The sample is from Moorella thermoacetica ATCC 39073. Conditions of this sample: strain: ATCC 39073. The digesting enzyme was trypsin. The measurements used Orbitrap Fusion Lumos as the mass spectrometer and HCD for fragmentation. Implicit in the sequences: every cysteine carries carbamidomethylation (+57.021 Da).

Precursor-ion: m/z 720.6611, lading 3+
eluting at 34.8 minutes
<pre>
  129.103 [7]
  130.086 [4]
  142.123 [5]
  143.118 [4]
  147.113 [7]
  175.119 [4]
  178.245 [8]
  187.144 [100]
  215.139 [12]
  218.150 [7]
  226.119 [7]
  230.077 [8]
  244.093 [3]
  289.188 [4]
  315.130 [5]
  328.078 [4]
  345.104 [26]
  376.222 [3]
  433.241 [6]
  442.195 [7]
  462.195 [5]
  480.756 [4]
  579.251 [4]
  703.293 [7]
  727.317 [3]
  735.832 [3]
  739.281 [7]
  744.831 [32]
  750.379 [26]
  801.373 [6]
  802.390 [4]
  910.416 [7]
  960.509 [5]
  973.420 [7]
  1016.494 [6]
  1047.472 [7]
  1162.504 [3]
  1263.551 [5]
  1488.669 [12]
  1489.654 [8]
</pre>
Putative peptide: TIDNDLPQTDHCPGYGSAAK (0.99)
Modified residues: only the fixed ones | Chemical formula: C90H138N26O34S | Share of listed intensity explained: 84% | Bond coverage: 13 of 19 | Order not shown by the fragments: T1-I2, D3-D5, P7-Q8, P13-Y15
Fragment ions: 129.103 (y1-H2O); 130.086 (y1-NH3); 147.113 (y1); 187.144 (a2); 215.139 (b2); 218.150 (y2); 226.119 (int PQ); 230.077 (int DN); 289.188 (y3); 345.104 (int DND); 376.222 (y4); 433.241 (y5); 442.195 (int PQTD); 462.195 (int PGYGS); 579.251 (int PQTDH); 735.832 (y14-H2O++); 739.281 (int PQTDHC); 744.831 (y14++); 750.379 (y8); 801.373 (y15++); 910.416 (y9); 973.420 (y18++); 1047.472 (y10); 1162.504 (y11); 1263.551 (y12); 1488.669 (y14); 1489.654 (b13-H2O)